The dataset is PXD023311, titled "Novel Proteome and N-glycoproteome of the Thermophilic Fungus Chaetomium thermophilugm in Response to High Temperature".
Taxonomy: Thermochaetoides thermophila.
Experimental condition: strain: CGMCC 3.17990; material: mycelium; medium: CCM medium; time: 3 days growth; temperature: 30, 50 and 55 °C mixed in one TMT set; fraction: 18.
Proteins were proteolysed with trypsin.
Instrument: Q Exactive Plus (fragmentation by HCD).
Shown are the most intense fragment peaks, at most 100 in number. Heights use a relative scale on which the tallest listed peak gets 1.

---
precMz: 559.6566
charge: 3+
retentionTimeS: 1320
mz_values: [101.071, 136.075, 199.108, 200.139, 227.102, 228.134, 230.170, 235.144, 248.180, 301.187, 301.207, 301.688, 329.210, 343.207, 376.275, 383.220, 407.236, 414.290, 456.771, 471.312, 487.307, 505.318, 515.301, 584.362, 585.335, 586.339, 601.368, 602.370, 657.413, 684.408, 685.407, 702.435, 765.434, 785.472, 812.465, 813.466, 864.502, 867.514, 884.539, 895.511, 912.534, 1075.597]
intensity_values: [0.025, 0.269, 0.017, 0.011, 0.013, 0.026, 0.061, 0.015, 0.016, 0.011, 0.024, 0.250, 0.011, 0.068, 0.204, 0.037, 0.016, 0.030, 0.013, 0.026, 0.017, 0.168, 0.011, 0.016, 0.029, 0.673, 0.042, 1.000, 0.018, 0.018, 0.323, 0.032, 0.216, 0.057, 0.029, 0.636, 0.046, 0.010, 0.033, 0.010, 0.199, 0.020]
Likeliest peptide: (tmt)-ALGDVQVYPEK(tmt)
Certainty: confident
Runners-up: none found
Mods: a TMT 6/10/11-plex tag on the N-terminus and a TMT 6/10/11-plex tag on K11
Molecular formula: C71[13C]8H127N15[15N]2O22
Error: -4.2 ppm
Backbone bonds with an ion: 10 of 10
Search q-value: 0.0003
Precursor neutral mass: 1675.948 Da
Order taken from the database: none
Identified fragments:
- 376.28: y1
- 505.32: y2
- 602.37: y3
- 301.69: y3 2+
- 765.43: y4
- 383.22: y4 2+
- 864.50: y5
- 301.21: b1
- 414.29: b2
- 471.31: b3
- 586.34: b4
- 685.41: b5
- 813.47: b6
- 912.53: b7
- 1075.60: b8
- 487.31: y2-H2O
- 584.36: y3-H2O
- 895.51: b7-NH3
- 657.41: a5
- 785.47: a6
- 884.54: a7
- 199.11: int PE-CO
- 200.14: int VQ-CO
- 227.10: int PE
- 228.13: int VQ
- 101.07: immonium Q
- 136.08: immonium Y
- 230.17: intact tag